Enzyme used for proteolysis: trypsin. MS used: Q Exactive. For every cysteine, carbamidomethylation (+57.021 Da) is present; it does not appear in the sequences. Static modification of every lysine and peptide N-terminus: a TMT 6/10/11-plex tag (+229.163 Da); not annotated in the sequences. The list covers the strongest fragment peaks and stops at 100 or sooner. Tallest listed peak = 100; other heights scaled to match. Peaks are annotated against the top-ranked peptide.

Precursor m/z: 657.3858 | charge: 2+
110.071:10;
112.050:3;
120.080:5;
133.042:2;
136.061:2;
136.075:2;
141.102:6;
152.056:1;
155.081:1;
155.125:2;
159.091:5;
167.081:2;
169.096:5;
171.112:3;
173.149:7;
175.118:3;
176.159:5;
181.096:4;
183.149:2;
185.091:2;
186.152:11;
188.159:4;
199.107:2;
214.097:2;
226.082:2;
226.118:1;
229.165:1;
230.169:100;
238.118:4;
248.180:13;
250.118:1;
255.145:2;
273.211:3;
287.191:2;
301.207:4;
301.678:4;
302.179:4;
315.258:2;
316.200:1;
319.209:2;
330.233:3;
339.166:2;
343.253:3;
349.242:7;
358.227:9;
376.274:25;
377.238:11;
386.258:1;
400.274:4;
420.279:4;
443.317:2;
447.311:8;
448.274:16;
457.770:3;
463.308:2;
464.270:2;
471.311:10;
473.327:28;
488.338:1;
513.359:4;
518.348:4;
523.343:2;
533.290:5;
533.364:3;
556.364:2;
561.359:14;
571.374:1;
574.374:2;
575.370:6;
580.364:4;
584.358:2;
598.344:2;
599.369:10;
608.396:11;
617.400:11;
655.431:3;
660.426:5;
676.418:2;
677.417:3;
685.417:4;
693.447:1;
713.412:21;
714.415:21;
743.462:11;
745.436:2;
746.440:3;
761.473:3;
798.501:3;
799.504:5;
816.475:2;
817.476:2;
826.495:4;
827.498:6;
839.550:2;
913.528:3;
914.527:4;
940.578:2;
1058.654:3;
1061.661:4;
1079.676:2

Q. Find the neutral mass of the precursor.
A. The calculation (m/z − 1.00728) × 2 returns 1312.757 Da.

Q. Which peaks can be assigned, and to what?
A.
- 376.274: y1 +K
- 473.327: y2 +P
- 377.238: b1 +F
- 448.274: b2 +A
- 561.359: b3 +L
- 660.426: b4 +V
- 556.364: y3-H3PO4
- 655.431: y4-H3PO4
- 839.550: y6-H3PO4
- 743.462: b5-H3PO4
- 349.242: a1
- 420.279: a2
- 533.364: a3
- 608.396: p-H3PO4(2+)
- 120.080: immonium F
- 230.169: intact tag

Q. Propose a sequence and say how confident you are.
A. FALVT[Phospho]PK
P(correct): 99%

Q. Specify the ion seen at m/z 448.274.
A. The peak at m/z 448.274 is the ion b2, which here means the first 2 residues (FA), charge 1+.

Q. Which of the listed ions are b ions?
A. b1, b2, b3 and b4.

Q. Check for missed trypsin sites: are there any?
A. There are none.

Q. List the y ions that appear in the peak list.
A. y1 and y2.